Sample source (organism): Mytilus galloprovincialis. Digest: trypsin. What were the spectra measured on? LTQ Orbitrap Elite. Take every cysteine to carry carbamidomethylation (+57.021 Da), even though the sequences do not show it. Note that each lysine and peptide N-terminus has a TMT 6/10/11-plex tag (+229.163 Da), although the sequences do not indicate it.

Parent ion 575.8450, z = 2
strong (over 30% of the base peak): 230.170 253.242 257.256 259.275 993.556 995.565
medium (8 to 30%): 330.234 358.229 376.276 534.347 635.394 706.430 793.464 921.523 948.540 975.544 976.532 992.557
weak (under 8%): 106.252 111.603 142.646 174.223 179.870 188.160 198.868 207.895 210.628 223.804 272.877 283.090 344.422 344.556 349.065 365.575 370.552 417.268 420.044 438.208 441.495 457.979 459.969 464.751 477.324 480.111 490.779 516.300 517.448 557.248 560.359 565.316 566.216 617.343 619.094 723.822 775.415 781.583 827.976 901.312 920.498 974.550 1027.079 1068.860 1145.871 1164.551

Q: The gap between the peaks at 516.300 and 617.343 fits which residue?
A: The spacing of 101.043 matches threonine (T), whose residue mass is 101.048.

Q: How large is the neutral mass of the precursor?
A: 1149.675 Da, calculated as (m/z − 1.00728) × 2.

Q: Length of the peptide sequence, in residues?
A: Peptide length = 7 residues.

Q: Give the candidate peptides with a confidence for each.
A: QSATGTK, probability 98%

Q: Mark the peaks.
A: tag ion at 230.170 | y1 at 376.276 | y6 at 793.464 | b1 at 358.229 | y4 at 635.394 | a1 at 330.234 | y5 at 706.430 | y3 at 534.347 | b3 at 516.300 | b6 at 775.415 | b4 at 617.343 | y2 at 477.324 | a2 at 417.268

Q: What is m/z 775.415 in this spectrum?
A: m/z 775.415 is due to b6, that is, the first 6 residues (QSATGT), charge 1+.

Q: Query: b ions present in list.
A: b1, b3, b4 and b6.

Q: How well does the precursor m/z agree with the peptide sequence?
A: Expected m/z 575.8452; deviation -0.4 ppm.

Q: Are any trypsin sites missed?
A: No.